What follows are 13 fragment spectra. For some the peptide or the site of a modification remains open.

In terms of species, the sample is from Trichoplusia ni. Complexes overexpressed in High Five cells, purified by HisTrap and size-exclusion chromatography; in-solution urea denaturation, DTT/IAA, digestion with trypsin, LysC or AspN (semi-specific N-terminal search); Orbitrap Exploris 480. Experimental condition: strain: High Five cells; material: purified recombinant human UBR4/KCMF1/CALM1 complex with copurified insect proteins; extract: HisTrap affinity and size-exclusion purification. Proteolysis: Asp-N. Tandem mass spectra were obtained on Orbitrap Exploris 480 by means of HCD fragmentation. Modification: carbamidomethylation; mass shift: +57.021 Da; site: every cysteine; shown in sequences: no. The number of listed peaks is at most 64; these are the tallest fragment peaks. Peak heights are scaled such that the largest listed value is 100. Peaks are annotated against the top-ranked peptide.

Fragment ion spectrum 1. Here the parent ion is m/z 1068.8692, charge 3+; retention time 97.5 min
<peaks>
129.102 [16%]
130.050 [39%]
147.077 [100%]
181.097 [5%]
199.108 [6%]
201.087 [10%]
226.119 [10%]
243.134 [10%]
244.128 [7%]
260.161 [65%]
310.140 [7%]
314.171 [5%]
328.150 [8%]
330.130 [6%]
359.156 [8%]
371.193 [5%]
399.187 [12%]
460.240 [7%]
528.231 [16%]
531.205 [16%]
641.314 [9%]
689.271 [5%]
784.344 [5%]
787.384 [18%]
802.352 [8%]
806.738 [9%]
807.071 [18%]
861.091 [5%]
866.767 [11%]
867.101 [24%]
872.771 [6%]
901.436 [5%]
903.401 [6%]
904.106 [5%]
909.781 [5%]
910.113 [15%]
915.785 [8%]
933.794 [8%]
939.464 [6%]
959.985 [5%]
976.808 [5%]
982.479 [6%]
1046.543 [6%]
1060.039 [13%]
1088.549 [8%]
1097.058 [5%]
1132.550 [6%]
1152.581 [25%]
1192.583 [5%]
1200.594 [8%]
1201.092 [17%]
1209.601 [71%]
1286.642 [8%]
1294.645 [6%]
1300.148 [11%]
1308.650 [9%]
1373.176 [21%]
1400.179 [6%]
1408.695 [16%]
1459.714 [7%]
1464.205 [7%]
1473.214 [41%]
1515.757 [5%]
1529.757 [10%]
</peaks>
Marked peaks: 147.077 [y(1)] | 260.161 [y(2)] | 460.240 [y(4)] | 787.384 [y(7)] | 244.128 [b(2)] | 359.156 [b(3)] | 531.205 [b(5)] | 689.271 [b(7)] | 802.352 [b(8)] | 903.401 [b(9)] | 1132.550 [b(11)] | 959.985 [b(18)^2+] | 1060.039 [b(20)^2+] | 1088.549 [b(21)^2+] | 1152.581 [b(22)^2+] | 1209.601 [b(23)^2+] | 1308.650 [b(25)^2+] | 1373.176 [b(26)^2+] | 1408.695 [b(27)^2+] | 1473.214 [b(28)^2+] | 1529.757 [b(29)^2+] | 130.050 [y(1)-NH3] | 243.134 [y(2)-NH3] | 371.193 [y(3)-H2O] | 226.119 [b(2)-H2O] | 784.344 [b(8)-H2O] | 1200.594 [b(23)-H2O^2+] | 1201.092 [b(23)-NH3^2+] | 1300.148 [b(25)-NH3^2+] | 1400.179 [b(27)-NH3^2+] | 1464.205 [b(28)-H2O^2+] | 181.097 [internal PT-H2O] | 199.108 [internal PT] | 201.087 [internal EA] | 310.140 [internal PTE-H2O] | 314.171 [internal AEL] | 328.150 [internal PTE] | 330.130 [internal EAE] | 399.187 [internal PTEA] | 528.231 [internal PTEAE] | 641.314 [internal PTEAEL]
Top hit: DKDGDGTITTKELGTVMRSLGQNPTEAELQ
How sure: fairly high, 90%
Modified residues: none | Measured neutral mass: 3203.586 Da | Order taken from the database: D1-K2, G4-D5, G6-T7, T10-K11, E12-R18, S19-L20, P24-T25

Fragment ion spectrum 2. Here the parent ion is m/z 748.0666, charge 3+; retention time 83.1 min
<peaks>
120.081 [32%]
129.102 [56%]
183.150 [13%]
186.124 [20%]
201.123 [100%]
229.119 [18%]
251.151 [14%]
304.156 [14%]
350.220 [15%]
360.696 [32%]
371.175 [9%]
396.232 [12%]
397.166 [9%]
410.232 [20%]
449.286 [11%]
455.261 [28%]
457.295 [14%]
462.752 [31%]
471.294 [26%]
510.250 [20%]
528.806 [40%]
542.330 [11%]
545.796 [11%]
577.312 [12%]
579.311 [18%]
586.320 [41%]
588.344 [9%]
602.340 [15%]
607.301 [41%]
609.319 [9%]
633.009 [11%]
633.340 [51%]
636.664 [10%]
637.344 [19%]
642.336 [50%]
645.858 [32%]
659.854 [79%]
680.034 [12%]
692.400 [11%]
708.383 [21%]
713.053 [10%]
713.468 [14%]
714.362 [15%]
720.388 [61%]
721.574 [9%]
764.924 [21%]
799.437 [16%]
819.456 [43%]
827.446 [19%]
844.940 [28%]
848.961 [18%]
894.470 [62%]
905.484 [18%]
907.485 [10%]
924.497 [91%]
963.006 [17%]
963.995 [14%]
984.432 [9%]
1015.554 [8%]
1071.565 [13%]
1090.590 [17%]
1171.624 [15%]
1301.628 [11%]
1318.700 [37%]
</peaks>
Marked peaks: 455.261 [y(4)] | 714.362 [y(6)] | 827.446 [y(7)] | 924.497 [y(8)] | 462.752 [y(8)^2+] | 1071.565 [y(9)] | 1301.628 [y(11)] | 229.119 [b(2)] | 542.330 [b(5)] | 471.294 [b(9)^2+] | 528.806 [b(10)^2+] | 1171.624 [b(11)] | 586.320 [b(11)^2+] | 1318.700 [b(12)] | 659.854 [b(12)^2+] | 708.383 [b(13)^2+] | 764.924 [b(14)^2+] | 844.940 [b(15)^2+] | 894.470 [b(16)^2+] | 963.006 [b(17)^2+] | 577.312 [b(11)-H2O^2+] | 201.123 [a(2)] | 186.124 [internal GK] | 251.151 [internal HL] | 350.220 [internal VHL] | 371.175 [internal PLC] | 397.166 [internal CVH] | 449.286 [internal VHLV] | 510.250 [internal LCVH] | 607.301 [internal PLCVH] | 720.388 [internal PLCVHL] | 120.081 [Imm-F]
Top hit: DLGKKKATVDDFPLCVHLVS
How sure: high, 99%
Modified residues: only the fixed ones | Measured neutral mass: 2241.178 Da | Order taken from the database: D1-L2, G3-K5, K6-V9, L18-S20

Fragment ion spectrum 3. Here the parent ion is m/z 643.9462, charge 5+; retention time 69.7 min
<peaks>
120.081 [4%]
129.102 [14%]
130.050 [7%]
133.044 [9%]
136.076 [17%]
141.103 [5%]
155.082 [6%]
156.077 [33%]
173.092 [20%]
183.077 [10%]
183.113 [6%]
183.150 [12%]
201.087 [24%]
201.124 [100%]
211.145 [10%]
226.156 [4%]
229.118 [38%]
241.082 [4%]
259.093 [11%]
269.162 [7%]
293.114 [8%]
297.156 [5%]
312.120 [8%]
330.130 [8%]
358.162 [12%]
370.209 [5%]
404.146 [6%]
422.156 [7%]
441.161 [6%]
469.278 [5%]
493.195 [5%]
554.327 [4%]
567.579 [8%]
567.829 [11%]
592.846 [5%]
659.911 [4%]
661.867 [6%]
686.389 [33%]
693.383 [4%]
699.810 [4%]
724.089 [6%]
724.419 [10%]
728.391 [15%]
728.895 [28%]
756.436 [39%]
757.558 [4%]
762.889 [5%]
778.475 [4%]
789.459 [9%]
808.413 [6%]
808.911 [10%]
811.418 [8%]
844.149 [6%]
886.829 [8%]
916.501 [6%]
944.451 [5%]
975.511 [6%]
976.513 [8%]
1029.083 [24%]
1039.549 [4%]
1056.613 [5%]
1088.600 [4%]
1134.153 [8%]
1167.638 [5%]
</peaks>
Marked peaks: 156.077 [y(1)] | 269.162 [y(2)] | 370.209 [y(3)] | 469.278 [y(4)] | 1039.549 [y(9)] | 1167.638 [y(10)] | 916.501 [y(16)^2+] | 1029.083 [y(18)^2+] | 686.389 [y(18)^3+] | 724.089 [y(19)^3+] | 1134.153 [y(20)^2+] | 756.436 [y(20)^3+] | 789.459 [y(21)^3+] | 886.829 [y(23)^3+] | 229.118 [b(2)] | 358.162 [b(3)] | 201.124 [a(2)] | 173.092 [internal EA-CO] | 183.077 [internal EA-H2O] | 183.150 [internal PL-CO] | 201.087 [internal EA] | 211.145 [internal PL] | 226.156 [internal PK] | 241.082 [internal EE-H2O] | 259.093 [internal EE] | 293.114 [internal EY] | 312.120 [internal EAE-H2O] | 330.130 [internal EAE] | 404.146 [internal EEY-H2O] | 422.156 [internal EEY] | 493.195 [internal AEEY] | 136.076 [Imm-Y] | 724.419 [y(19)^3+ M+1]
Top hit: DLEAEEYVPLPKGDVHKKKEVVQDVTLH
How sure: high, 99%
Modified residues: none | Measured neutral mass: 3214.695 Da | Order taken from the database: D1-L2, A4-E5, E6-Y7, P11-K12, G13-K18, E20-D24

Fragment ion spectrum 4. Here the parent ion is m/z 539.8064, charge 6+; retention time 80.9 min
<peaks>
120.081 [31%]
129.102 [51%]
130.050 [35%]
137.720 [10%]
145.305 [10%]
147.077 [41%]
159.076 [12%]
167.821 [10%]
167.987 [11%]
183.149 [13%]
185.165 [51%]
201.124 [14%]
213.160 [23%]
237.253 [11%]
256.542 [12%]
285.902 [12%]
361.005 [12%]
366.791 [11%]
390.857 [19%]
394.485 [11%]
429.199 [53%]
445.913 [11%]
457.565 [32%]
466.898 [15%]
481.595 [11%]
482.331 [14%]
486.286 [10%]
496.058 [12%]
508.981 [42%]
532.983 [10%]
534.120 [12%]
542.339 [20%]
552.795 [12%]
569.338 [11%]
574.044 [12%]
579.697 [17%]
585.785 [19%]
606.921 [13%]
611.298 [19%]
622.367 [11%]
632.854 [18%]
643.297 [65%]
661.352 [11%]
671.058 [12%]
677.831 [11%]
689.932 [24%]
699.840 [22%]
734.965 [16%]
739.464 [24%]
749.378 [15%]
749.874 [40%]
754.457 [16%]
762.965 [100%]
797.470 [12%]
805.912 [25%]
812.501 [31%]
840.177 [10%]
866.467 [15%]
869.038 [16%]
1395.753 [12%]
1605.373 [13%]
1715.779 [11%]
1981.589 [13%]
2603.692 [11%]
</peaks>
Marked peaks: 147.077 [y(1)] | 762.965 [y(14)^2+] | 508.981 [y(14)^3+] | 812.501 [y(15)^2+] | 869.038 [y(16)^2+] | 579.697 [y(16)^3+] | 585.785 [b(10)^2+] | 390.857 [b(10)^3+] | 643.297 [b(11)^2+] | 429.199 [b(11)^3+] | 699.840 [b(12)^2+] | 466.898 [b(12)^3+] | 749.378 [b(13)^2+] | 805.912 [b(14)^2+] | 130.050 [y(1)-NH3] | 754.457 [y(14)-NH3^2+] | 159.076 [a(2)] | 185.165 [internal IV-CO] | 213.160 [internal IV]
Top hit: DAKM(+15.99)DKSQIHDIVLVGGSTRIPKVQKLLQ
How sure: fairly high, 90%
Modified residues: oxidation on M4 | Measured neutral mass: 3232.795 Da | Order taken from the database: D1-H10, G16-L28

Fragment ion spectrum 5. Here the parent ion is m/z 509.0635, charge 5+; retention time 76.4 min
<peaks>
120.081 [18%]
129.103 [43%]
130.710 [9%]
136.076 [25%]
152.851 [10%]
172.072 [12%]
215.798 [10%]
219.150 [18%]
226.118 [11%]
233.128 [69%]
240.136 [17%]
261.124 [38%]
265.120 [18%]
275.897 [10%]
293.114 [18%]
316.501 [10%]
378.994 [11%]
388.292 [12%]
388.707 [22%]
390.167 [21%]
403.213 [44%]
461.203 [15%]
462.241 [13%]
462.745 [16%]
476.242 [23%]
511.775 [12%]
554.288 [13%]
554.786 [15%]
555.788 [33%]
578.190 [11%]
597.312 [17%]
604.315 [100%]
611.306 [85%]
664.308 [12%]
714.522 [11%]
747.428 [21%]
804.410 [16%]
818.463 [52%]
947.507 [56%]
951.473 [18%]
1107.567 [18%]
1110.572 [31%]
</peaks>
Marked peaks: 388.292 [y(3)] | 747.428 [y(6)] | 818.463 [y(7)] | 947.507 [y(8)] | 1110.572 [y(9)] | 555.788 [y(9)^2+] | 604.315 [y(10)^2+] | 403.213 [y(10)^3+] | 804.410 [b(7)] | 951.473 [b(8)] | 476.242 [b(8)^2+] | 1107.567 [b(10)] | 554.288 [b(10)^2+] | 611.306 [b(11)^2+] | 129.103 [y(1)-H2O] | 226.118 [b(2)-H2O] | 172.072 [internal GN] | 233.128 [internal PY-CO] | 261.124 [internal PY] | 265.120 [internal YE-CO] | 293.114 [internal YE] | 390.167 [internal PYE] | 461.203 [internal PYEA] | 120.081 [Imm-F] | 136.076 [Imm-Y] | 554.786 [b(10)^2+ M+1]
Top hit: DKSMRSVFVGNIPYEATEEKLK
How sure: fairly high, 90%
Modified residues: none | Measured neutral mass: 2540.281 Da | Order taken from the database: D1-V7, V9-G10, T17-E19, K20-K22

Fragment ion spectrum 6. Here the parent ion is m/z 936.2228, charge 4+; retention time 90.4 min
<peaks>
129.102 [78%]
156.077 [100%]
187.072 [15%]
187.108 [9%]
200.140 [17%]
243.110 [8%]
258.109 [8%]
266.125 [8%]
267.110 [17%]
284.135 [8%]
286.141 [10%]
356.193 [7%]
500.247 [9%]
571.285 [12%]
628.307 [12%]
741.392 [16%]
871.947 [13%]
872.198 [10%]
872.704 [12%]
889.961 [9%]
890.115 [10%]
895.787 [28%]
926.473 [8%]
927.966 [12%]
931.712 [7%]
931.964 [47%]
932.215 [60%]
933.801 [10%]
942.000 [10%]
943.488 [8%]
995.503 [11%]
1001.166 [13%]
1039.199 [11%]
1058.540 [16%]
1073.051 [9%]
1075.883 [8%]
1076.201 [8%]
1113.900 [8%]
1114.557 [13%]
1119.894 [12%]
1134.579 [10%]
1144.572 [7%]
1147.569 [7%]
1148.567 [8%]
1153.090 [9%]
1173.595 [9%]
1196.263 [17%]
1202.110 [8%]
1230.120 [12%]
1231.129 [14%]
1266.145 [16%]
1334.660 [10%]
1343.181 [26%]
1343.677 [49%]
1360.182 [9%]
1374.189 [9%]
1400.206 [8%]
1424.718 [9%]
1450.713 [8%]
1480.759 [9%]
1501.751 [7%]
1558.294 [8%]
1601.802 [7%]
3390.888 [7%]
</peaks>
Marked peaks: 156.077 [y(1)] | 284.135 [y(2)] | 571.285 [y(5)] | 942.000 [y(16)^2+] | 1073.051 [y(18)^2+] | 1230.120 [y(21)^2+] | 1343.181 [y(23)^2+] | 895.787 [y(23)^3+] | 1400.206 [y(24)^2+] | 933.801 [y(24)^3+] | 1450.713 [y(25)^2+] | 1001.166 [y(26)^3+] | 871.947 [y(30)^4+] | 187.072 [b(2)] | 258.109 [b(3)] | 500.247 [b(5)] | 628.307 [b(6)] | 741.392 [b(7)] | 943.488 [b(9)] | 1196.263 [b(32)^3+] | 266.125 [y(2)-H2O] | 267.110 [y(2)-NH3] | 1334.660 [y(23)-NH3^2+] | 931.712 [precursor-H2O^4+] | 931.964 [precursor-NH3^4+] | 200.140 [internal AK] | 243.110 [internal NQ] | 356.193 [internal NQL] | 872.198 [y(30)^4+ M+1] | 932.215 [precursor-NH3^4+ M+1] | 1343.677 [y(23)^2+ M+1]
Top hit: DAAKNQLTTNPENTVFDAKRLIGREWSDSTVQH
How sure: fairly high, 90%
Modified residues: none | Measured neutral mass: 3740.862 Da | Order taken from the database: D1-A2, K4-N5, P11-E12, N13-V15, F16-D17, A18-D28, S29-V31

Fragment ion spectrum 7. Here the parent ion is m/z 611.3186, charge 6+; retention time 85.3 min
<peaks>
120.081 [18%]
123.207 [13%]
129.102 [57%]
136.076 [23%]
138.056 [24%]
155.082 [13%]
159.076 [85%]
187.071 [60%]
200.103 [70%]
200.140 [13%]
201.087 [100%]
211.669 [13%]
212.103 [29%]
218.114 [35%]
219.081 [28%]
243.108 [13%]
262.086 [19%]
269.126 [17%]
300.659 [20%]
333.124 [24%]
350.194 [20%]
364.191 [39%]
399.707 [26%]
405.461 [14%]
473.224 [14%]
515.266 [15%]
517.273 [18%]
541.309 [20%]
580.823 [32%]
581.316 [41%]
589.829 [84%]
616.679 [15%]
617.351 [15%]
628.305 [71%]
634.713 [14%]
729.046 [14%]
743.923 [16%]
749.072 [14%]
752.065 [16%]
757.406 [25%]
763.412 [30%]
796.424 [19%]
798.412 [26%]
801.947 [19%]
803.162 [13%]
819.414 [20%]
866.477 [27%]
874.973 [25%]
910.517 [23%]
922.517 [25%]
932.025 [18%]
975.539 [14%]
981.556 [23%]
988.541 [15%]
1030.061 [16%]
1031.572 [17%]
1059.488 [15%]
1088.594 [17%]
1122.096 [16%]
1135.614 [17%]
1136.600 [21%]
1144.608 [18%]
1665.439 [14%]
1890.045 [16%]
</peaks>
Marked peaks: 218.114 [y(2)] | 187.071 [b(2)] | 628.305 [b(6)] | 364.191 [b(7)^2+] | 798.412 [b(8)] | 399.707 [b(8)^2+] | 473.224 [b(9)^2+] | 1059.488 [b(10)] | 200.103 [y(2)-H2O] | 201.087 [y(2)-NH3] | 159.076 [a(2)] | 333.124 [internal AM(+15.99)N] | 120.081 [Imm-F]
Top hit: DAAKNQVAM(+15.99)NPNNTIFDAKRLIGRKFEDATVQA
How sure: low, 60%
Measured neutral mass: 3661.868 Da

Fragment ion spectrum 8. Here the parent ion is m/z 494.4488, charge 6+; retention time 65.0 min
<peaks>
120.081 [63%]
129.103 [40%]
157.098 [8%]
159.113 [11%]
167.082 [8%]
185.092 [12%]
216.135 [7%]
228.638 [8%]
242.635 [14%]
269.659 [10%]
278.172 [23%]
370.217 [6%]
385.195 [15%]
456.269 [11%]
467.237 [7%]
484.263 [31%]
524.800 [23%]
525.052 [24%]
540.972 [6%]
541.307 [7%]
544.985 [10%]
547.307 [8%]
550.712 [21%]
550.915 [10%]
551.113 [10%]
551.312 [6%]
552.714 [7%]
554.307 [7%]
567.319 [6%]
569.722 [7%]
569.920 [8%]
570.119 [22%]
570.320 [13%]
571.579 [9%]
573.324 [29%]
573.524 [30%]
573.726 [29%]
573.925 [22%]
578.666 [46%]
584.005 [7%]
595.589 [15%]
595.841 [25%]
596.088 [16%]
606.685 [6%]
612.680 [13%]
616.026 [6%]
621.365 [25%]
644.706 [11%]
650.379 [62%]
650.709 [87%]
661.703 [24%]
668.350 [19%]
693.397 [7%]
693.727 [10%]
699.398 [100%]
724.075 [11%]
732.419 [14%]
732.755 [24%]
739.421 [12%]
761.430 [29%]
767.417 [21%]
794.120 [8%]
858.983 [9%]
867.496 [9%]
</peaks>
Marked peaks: 544.985 [y(13)^3+] | 867.496 [y(14)^2+] | 578.666 [y(14)^3+] | 621.365 [y(15)^3+] | 650.379 [y(16)^3+] | 699.398 [y(17)^3+] | 732.419 [y(18)^3+] | 761.430 [y(19)^3+] | 484.263 [b(4)] | 242.635 [b(4)^2+] | 767.417 [b(7)] | 858.983 [y(14)-NH3^2+] | 467.237 [b(4)-NH3] | 456.269 [a(4)] | 739.421 [a(7)] | 370.217 [internal NRV] | 385.195 [internal NNR] | 120.081 [Imm-F] | 650.709 [y(16)^3+ M+1] | 732.755 [y(18)^3+ M+1]
Top hit: VNNRVPSVFSKTYVTPRRPFEKARL
How sure: fairly high, 90%
Modified residues: none | Measured neutral mass: 2960.649 Da | Order taken from the database: V1-R4, V5-P6, Y13-L25

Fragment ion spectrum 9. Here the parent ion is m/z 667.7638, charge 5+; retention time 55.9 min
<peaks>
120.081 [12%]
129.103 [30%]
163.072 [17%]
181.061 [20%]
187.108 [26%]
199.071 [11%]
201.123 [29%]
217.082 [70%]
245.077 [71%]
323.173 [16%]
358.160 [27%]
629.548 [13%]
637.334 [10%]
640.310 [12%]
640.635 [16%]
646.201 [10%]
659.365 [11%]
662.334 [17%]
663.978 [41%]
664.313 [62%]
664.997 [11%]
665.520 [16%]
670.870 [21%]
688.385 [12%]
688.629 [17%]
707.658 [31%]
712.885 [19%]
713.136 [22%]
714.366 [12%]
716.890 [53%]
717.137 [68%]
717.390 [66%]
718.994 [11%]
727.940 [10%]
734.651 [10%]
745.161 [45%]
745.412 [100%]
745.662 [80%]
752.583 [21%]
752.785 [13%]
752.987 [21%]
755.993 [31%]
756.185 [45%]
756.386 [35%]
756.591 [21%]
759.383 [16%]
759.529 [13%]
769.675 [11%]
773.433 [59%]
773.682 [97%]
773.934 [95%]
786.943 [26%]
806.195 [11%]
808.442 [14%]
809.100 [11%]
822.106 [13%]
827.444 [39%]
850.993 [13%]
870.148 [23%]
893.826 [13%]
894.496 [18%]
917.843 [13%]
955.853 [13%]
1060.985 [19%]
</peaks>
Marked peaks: 786.943 [y(13)^2+] | 850.993 [y(14)^2+] | 808.442 [y(21)^3+] | 827.444 [y(22)^3+] | 870.148 [y(23)^3+] | 893.826 [y(24)^3+] | 245.077 [b(2)] | 358.160 [b(3)] | 217.082 [a(2)]
Top hit: DELINAAKGSSNSYAIKKKDELERVAKSNR
How sure: fairly high, 90%
Modified residues: none | Measured neutral mass: 3333.783 Da | Order taken from the database: D1-E2, I4-A6, S10-I16, K18-R30

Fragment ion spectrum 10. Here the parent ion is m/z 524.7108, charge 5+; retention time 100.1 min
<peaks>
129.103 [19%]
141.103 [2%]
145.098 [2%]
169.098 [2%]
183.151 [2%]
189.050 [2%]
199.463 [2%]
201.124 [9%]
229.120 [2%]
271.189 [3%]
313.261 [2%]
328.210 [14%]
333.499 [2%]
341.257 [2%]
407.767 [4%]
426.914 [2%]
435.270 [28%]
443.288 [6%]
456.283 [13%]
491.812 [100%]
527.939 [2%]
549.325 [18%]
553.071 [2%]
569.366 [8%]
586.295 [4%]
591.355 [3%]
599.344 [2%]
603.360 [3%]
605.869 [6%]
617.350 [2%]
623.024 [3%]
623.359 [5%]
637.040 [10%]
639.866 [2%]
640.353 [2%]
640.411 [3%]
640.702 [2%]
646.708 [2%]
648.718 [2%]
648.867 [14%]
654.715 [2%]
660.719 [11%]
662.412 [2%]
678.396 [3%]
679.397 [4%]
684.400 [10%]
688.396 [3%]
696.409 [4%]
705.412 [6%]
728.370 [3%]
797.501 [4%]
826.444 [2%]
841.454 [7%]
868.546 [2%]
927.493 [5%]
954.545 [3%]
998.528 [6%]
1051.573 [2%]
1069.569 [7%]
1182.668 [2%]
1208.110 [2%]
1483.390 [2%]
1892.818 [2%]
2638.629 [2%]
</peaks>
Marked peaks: 407.767 [y(7)^2+] | 443.288 [y(8)^2+] | 491.812 [y(9)^2+] | 328.210 [y(9)^3+] | 549.325 [y(10)^2+] | 605.869 [y(11)^2+] | 662.412 [y(12)^2+] | 603.360 [y(16)^3+] | 637.040 [y(17)^3+] | 660.719 [y(18)^3+] | 684.400 [y(19)^3+] | 229.120 [b(2)] | 456.283 [b(4)] | 569.366 [b(5)] | 640.411 [b(6)] | 591.355 [b(11)^2+] | 648.867 [b(12)^2+] | 705.412 [b(13)^2+] | 797.501 [y(7)-NH3] | 868.546 [y(8)-NH3] | 639.866 [b(12)-H2O^2+] | 640.353 [b(12)-NH3^2+] | 696.409 [b(13)-H2O^2+] | 201.124 [a(2)] | 141.103 [internal PA-CO] | 169.098 [internal PA] | 341.257 [internal IKV]
Top hit: DIKVIAATNRVDILDPALLRSGRL
How sure: high, 99%
Modified residues: none | Measured neutral mass: 2618.518 Da | Order taken from the database: D1-I2, K3-V4, N9-V11, L18-L24

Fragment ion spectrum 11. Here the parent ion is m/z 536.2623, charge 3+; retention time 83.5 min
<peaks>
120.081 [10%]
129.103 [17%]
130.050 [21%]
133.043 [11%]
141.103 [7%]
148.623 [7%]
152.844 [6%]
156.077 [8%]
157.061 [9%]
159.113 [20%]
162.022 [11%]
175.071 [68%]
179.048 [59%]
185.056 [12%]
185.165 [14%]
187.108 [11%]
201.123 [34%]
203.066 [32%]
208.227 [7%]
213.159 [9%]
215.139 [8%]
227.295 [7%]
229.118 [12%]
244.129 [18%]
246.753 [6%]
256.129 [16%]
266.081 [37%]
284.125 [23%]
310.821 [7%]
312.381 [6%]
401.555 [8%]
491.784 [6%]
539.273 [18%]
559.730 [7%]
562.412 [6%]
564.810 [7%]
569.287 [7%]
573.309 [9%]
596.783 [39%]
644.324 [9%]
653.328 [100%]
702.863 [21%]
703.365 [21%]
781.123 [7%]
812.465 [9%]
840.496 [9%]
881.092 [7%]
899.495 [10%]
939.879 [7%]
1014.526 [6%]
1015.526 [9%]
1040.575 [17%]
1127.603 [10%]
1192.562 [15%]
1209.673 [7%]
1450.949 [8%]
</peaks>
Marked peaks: 179.048 [y(1)] | 266.081 [y(2)] | 539.273 [y(9)^2+] | 1192.562 [y(10)] | 596.783 [y(10)^2+] | 653.328 [y(11)^2+] | 702.863 [y(12)^2+] | 203.066 [b(2)] | 644.324 [y(11)-H2O^2+] | 185.056 [b(2)-H2O] | 284.125 [b(3)-H2O] | 175.071 [a(2)] | 159.113 [internal SV-CO] | 185.165 [internal VL-CO] | 187.108 [internal SV] | 201.123 [internal LD-CO] | 213.159 [internal VL] | 229.118 [internal LD] | 133.043 [Imm-C(cam)] | 703.365 [y(12)^2+ M+1]
Top hit: DSVLDVVRKEAESC
How sure: fairly high, 90%
Modified residues: only the fixed ones | Measured neutral mass: 1605.765 Da | Order taken from the database: D1-S2, V6-E12

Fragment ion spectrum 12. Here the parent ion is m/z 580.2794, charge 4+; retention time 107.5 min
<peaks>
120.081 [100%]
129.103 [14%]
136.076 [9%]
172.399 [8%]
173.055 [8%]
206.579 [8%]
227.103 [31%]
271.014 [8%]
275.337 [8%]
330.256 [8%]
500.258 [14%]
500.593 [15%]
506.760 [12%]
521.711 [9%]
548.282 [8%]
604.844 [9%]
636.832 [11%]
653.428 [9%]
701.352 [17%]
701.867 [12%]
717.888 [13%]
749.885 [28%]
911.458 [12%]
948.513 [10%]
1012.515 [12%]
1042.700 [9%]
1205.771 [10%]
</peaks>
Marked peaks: 911.458 [y(7)] | 1012.515 [y(8)] | 506.760 [y(8)^2+] | 636.832 [y(10)^2+] | 701.352 [y(11)^2+] | 749.885 [y(12)^2+] | 500.258 [y(12)^3+] | 173.055 [b(2)] | 129.103 [y(1)-H2O] | 948.513 [y(8)-CH4SO] | 227.103 [internal PE] | 120.081 [Imm-F] | 500.593 [y(12)^3+ M+1]
Top hit: DGNGTIDFPEFLTMMARKM(+15.99)K
How sure: low, 45%
Lower-ranked matches: DGNGTIDFPEFLTMM(+15.99)ARKMK [very low, 30%]; DGNGTIDFPEFLTM(+15.99)MARKMK [very low, 15%]
Positional isomers that this scan does not fully resolve.
Measured neutral mass: 2317.088 Da

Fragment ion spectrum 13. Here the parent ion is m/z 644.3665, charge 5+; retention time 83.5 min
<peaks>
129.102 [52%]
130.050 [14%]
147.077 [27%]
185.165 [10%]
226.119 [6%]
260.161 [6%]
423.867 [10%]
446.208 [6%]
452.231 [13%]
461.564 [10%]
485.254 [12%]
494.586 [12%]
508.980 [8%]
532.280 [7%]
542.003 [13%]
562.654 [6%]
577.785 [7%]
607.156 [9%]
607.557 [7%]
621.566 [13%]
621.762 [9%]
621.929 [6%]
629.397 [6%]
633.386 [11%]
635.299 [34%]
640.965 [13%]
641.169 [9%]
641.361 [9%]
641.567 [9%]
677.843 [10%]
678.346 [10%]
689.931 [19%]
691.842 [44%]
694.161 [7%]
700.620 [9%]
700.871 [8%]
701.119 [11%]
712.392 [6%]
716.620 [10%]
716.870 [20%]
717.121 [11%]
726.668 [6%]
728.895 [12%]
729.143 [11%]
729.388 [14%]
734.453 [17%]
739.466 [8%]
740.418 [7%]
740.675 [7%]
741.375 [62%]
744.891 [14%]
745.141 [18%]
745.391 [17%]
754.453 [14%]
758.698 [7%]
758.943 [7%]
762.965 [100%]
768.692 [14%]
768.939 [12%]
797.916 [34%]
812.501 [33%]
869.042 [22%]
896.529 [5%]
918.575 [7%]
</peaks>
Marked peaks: 147.077 [y(1)] | 260.161 [y(2)] | 629.397 [y(5)] | 734.453 [y(13)^2+] | 762.965 [y(14)^2+] | 508.980 [y(14)^3+] | 812.501 [y(15)^2+] | 542.003 [y(15)^3+] | 869.042 [y(16)^2+] | 918.575 [y(17)^2+] | 607.156 [y(27)^5+] | 446.208 [b(4)] | 577.785 [b(10)^2+] | 635.299 [b(11)^2+] | 423.867 [b(11)^3+] | 691.842 [b(12)^2+] | 461.564 [b(12)^3+] | 741.375 [b(13)^2+] | 494.586 [b(13)^3+] | 797.916 [b(14)^2+] | 532.280 [b(14)^3+] | 130.050 [y(1)-NH3] | 754.453 [y(14)-NH3^2+] | 640.965 [precursor-NH3^5+] | 641.169 [precursor-NH3^5+ M+1]
Top hit: DAKMDKSQIHDIVLVGGSTRIPKVQKLLQ
How sure: fairly high, 90%
Modified residues: none | Measured neutral mass: 3216.796 Da | Order taken from the database: D1-A2, K3-M4, D5-H10, G17-V24, Q25-L27